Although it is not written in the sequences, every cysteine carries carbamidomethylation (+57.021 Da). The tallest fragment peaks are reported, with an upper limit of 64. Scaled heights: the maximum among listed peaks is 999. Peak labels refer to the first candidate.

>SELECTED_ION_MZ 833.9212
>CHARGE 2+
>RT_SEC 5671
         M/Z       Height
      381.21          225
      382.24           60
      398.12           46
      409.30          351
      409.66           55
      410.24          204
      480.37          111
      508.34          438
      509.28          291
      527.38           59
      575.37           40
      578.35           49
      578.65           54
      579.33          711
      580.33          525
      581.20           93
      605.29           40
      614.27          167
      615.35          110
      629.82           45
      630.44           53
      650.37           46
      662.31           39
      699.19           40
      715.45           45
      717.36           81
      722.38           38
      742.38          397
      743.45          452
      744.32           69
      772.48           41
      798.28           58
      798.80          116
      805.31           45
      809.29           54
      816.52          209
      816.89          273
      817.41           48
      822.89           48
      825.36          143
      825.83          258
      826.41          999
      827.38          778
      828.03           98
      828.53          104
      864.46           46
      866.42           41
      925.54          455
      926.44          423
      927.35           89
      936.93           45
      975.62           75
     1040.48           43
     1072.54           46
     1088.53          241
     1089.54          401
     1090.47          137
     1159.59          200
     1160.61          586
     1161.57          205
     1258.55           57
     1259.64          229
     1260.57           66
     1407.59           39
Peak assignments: 398.12 is y3 +HNK | 527.38 is y4 +E | 614.27 is y5 +S | 826.41 is y7 +PD | 925.54 is y8 +V | 1088.53 is y9 +Y | 1159.59 is y10 +A | 1258.55 is y11 +V | 629.82 is y11^2+ | 409.30 is b4 | 508.34 is b5 +V | 579.33 is b6 +A | 742.38 is b7 +Y | 809.29 is y7-17 | 480.37 is a5 | 381.21 is y3-17 or a4
Candidate: (-17.03)-QLAIVAYVPDSEHNK
Estimated probability: 99%
Error: -5.0 ppm | Explained intensity: 39% | Bonds covered: 8 of 14 | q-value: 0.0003 | From protein: Elongation factor 1-gamma (AB1Y20_011907, A0AB34IKR5) | Species: Prymnesium parvum | Residues the ladder does not order: Q1-I4, P9-D10, H13-K15

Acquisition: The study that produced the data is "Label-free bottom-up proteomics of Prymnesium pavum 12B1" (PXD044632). Sample species: Prymnesium parvum. Conditions of this sample: strain: 12B1; material: lyophilized cell pellet; extract: tryptic peptides (urea/SDS lysate). The peptides result from digestion with trypsin. Fragmentation by CID; spectra measured on Orbitrap Fusion. MS2 resolution: low (0.5 m/z tolerance).